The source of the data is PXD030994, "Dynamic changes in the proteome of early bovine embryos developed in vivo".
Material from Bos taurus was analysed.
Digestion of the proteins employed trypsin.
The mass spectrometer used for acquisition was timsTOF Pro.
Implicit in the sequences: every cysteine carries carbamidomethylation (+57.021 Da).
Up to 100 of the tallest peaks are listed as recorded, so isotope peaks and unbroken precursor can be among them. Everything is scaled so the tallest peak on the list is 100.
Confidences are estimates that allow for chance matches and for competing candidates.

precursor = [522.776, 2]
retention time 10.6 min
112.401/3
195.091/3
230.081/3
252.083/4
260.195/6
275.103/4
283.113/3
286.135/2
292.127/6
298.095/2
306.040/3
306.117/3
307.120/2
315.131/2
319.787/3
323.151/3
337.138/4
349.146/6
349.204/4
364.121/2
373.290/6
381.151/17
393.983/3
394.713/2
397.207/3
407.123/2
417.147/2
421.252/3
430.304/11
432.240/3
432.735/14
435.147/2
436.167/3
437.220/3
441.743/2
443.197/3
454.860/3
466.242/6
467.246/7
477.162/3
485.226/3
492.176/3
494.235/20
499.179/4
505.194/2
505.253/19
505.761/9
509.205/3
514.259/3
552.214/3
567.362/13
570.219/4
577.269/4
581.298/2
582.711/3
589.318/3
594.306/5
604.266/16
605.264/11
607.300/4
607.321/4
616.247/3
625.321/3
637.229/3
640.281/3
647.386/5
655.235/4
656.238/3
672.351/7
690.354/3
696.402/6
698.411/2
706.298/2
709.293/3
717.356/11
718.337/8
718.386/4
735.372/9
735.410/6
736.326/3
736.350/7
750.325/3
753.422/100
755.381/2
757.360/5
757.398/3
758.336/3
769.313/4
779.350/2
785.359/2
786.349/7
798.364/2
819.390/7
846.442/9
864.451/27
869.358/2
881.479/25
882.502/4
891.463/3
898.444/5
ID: YQGEHGLLK
P(correct): 0.99
Modified residues: none
Elemental formula: C47H73N13O14
Monoisotopic mass: 1043.5400 Da
Bonds covered: 7 of 8
Source protein: CCA tRNA nucleotidyltransferase 1, mitochondrial (TRNT1, A0A3Q1MPE4)
Residues: 385-393
Precursor neutral mass: 1043.537 Da
Fragment matches: 260.195 (y2) | 275.103 (b2-17) | 292.127 (b2) | 315.131 (int QGE) | 349.146 (b3) | 381.151 (int GEHG) | 421.252 (int HGLL) | 430.304 (y4) | 432.240 (y8-18^2) | 432.735 (y8-17^2) | 514.259 (p-17^2) | 567.362 (y5) | 655.235 (b6-17) | 656.238 (b6-17 isotope) | 696.402 (y6) | 735.410 (y7-18) | 753.422 (y7) | 757.360 (a7) | 785.359 (b7) | 864.451 (y8-17) | 881.479 (y8) | 898.444 (b8)